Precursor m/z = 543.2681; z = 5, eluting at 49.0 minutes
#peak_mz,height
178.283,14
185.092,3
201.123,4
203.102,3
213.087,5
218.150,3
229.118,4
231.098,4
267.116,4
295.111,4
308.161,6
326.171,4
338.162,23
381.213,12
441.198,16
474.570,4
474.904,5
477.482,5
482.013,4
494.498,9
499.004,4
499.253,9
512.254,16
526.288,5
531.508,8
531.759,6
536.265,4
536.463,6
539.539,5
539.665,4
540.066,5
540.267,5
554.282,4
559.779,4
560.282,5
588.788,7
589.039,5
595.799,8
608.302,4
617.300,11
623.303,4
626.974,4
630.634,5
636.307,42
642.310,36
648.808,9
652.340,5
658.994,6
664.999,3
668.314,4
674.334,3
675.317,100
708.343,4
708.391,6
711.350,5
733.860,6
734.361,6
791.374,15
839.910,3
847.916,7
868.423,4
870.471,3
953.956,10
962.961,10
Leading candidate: ETIDIPVHLHTHDTSGNGIYMYAK
Assignment confidence: probable
Mods: none
Calculated monoisotopic mass: 2711.3014 Da
Explained intensity: 51%
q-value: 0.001
Order not shown by the fragments: E1-T2, I3-N17, A23-K24
Annotated peaks:
| m/z | ion |
|---|---|
| 218.150 | y2 |
| 381.213 | y3 |
| 512.254 | y4 |
| 675.317 | y5 |
| 338.162 | y5(2+) |
| 231.098 | b2 |
| 623.303 | b17(3+) |
| 962.961 | b18(2+) |
| 642.310 | b18(3+) |
| 734.361 | b20(3+) |
| 201.123 | y2-NH3 |
| 213.087 | b2-H2O |
| 326.171 | b3-H2O |
| 441.198 | b4-H2O |
| 554.282 | b5-H2O |
| 839.910 | b15-H2O(2+) |
| 868.423 | b16-H2O(2+) |
| 953.956 | b18-H2O(2+) |
| 203.102 | a2 |
| 539.665 | precursor-H2O(5+) |
| 229.118 | int(ID) |
| 267.116 | int(YM-CO) |
| 295.111 | int(YM) |

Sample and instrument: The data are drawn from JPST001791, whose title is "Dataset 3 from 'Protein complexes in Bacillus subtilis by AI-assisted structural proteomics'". The sample was taken from Bacillus subtilis subsp. subtilis str. 168. In-cell crosslinking mass spectrometry with the cleavable crosslinker DSSO was used to map protein-protein interactions in Bacillus subtilis. For this dataset the soluble proteome of crosslinked cells was separated by protein size exclusion chromatography into pools, each digested, with crosslinked peptides enriched and fractionated by cation exchange and peptide size exclusion chromatography before LC-MS; results were used to validate AlphaFold-Multimer models. The digestion used trypsin. Which instrument? Orbitrap Fusion Lumos.